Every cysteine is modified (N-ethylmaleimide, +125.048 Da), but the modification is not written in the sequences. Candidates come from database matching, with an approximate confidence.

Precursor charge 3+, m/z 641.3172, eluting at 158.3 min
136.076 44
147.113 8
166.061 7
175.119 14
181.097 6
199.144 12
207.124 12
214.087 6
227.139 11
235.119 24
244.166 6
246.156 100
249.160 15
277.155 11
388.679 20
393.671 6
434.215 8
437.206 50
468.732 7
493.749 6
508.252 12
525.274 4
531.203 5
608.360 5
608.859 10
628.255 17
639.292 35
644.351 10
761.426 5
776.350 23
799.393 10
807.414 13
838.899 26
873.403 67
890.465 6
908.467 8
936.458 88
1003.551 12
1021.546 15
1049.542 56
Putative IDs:
  NYRPLYEIPHMFDAR [99%]
Mods: none | Calculated mass: 1920.9305 Da | Intensity explained: 87% | Cleavages seen: 11 of 14 | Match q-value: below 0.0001 | From protein: Staphylococcal nuclease domain-containing protein 1 (Tudor-SN, Q9W0S7) | Organism: Drosophila melanogaster | Stretches of unproven order: N1-R3, P4-L5
Ion assignments:
136.08 imm. Y
175.12 y1
181.10 y3(2+)
207.12 internal PH-28
235.12 internal PH
246.16 y2
249.16 internal LY-28
277.16 internal LY
388.68 y6(2+)
434.22 b3
437.21 y7(2+)
468.73 b7(2+)
493.75 y8(2+)
508.25 y4
525.27 b8(2+)
531.20 internal HMFD
628.26 internal PHMFD
639.29 y5
644.35 b5
776.35 y6
807.41 b6
838.90 b13(2+)
873.40 y7
908.47 a7
936.46 b7
1021.55 a8
1049.54 b8

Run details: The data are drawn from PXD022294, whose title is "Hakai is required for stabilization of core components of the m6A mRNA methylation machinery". Sampled organism(s): Drosophila melanogaster. Recorded for this sample: strain: S2R+; material: cells; genotype: control knockdown (lacZ dsRNA). Proteolysis: trypsin. The instrument in this experiment was Q Exactive Plus; ions were fragmented by HCD.